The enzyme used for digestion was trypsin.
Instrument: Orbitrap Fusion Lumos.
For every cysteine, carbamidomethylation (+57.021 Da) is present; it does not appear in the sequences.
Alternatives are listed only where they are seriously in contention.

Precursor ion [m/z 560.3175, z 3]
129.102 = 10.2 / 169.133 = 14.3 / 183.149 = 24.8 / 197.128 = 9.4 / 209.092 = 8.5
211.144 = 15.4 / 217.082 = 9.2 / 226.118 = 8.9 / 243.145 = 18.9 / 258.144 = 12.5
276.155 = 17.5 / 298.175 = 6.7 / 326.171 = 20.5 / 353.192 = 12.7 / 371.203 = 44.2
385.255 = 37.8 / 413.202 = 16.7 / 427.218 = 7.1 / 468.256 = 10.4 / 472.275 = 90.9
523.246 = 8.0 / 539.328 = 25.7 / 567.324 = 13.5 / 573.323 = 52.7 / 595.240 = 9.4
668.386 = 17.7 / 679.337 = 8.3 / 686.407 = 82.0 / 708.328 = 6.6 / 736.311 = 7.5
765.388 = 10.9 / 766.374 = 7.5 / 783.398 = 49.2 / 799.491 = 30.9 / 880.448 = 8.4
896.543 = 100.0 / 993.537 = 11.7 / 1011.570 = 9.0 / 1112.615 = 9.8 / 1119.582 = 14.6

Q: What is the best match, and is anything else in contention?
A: {"NKQPVTDPLLTPVEK": "very high, 99%"}

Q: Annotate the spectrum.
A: y2 (276.16), y4 (472.28), y5 (573.32), y6 (686.41), y7 (799.49), y8 (896.54), y9 (1011.57), y10 (1112.62), b2 (243.15), b3 (371.20), b4 (468.26), b5 (567.32), b7 (783.40), b8 (880.45), b9 (993.54), y1-H2O (129.10), y2-H2O (258.14), b2-NH3 (226.12), b3-H2O (353.19), b7-H2O (765.39), b7-NH3 (766.37), a5 (539.33), PV-CO internal (169.13), PL-CO internal (183.15), PV internal (197.13), PL internal (211.14), TD internal (217.08), PVT internal (298.18), DPL internal (326.17), PVTD internal (413.20), TDPL internal (427.22)

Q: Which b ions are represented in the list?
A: b2, b3, b4, b5, b7, b8 and b9.

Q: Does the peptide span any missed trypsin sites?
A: It contains 1, located after K2.